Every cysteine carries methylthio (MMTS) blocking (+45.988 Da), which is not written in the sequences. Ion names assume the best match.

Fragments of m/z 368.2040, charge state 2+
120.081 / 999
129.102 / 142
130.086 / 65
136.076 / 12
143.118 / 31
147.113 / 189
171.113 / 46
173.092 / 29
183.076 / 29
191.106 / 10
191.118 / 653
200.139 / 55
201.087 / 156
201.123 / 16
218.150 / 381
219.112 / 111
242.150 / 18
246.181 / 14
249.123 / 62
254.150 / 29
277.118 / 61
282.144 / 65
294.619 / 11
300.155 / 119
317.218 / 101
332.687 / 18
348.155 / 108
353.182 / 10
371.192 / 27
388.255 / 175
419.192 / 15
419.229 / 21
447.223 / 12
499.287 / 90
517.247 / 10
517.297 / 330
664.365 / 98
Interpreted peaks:
* 147.113 = y1
* 218.150 = y2
* 317.218 = y3
* 388.255 = y4
* 517.297 = y5
* 664.365 = y6
* 332.687 = y6 2+
* 219.112 = b2
* 348.155 = b3
* 419.192 = b4
* 129.102 = y1-H2O
* 130.086 = y1-NH3
* 200.139 = y2-H2O
* 201.123 = y2-NH3
* 499.287 = y5-H2O
* 191.118 = a2
* 143.118 = int(AV-CO)
* 171.113 = int(AV)
* 173.092 = int(EA-CO)
* 183.076 = int(EA-H2O)
* 201.087 = int(EA)
* 242.150 = int(AVA)
* 249.123 = int(FE-CO)
* 277.118 = int(FE)
* 282.144 = int(EAV-H2O)
* 300.155 = int(EAV)
* 371.192 = int(EAVA)
* 447.223 = int(FEAV)
* 120.081 = imm(F)
Candidate sequences:
1. AFEAVAK (99%)
Mods: none; Elemental formula: C34H54N8O10; Calculated monoisotopic mass: 734.3963 Da; Precursor error: -3.9 ppm; Matched intensity: 97%; Bond coverage: 6 of 6; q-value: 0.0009; Stretches of unproven order: none

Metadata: The sample analysed here came from Marchantia polymorpha. Protease: trypsin. Spectra were acquired by HCD fragmentation; the instrument was Orbitrap Exploris 480.